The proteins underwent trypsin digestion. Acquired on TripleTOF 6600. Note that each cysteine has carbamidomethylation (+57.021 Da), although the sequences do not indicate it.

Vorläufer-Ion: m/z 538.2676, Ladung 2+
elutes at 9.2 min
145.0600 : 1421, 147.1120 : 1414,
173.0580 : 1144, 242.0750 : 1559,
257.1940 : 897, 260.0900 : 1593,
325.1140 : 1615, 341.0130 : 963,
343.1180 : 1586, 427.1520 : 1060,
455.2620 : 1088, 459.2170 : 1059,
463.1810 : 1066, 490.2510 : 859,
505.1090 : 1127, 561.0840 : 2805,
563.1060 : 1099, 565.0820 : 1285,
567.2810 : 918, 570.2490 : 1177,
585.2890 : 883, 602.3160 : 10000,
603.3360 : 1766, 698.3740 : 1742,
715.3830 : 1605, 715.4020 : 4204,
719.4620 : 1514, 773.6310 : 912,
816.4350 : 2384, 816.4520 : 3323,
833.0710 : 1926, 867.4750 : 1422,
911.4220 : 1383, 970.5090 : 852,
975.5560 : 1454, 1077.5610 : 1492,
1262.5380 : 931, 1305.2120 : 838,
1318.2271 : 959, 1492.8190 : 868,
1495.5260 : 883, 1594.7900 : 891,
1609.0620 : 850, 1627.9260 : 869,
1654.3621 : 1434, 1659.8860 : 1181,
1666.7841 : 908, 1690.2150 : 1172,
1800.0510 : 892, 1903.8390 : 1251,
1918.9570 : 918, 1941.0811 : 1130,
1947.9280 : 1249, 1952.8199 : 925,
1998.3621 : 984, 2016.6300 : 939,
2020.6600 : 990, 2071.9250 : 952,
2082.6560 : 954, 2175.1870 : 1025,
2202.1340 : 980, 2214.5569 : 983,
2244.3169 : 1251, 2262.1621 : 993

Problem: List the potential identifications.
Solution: DGSTINQNVK - confident

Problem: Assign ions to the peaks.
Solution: 145.0600 -> a2, 147.1120 -> y1, 173.0580 -> b2, 242.0750 -> b3-H2O, 260.0900 -> b3, 343.1180 -> b4-H2O, 570.2490 -> b6-H2O, 585.2890 -> y5-NH3, 602.3160 -> y5, 698.3740 -> y6-NH3, 715.4020 -> y6, 816.4520 -> y7, 911.4220 -> b9-H2O

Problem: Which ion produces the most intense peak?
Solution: mz=602.3160; ion=y5; description=the last 5 residues (NQNVK), charge 1+

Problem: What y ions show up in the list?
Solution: y1, y5, y6 and y7.

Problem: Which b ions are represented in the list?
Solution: b2 and b3.

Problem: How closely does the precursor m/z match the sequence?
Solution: Using the theoretical m/z of 538.2726, one obtains an error of -9.2 ppm.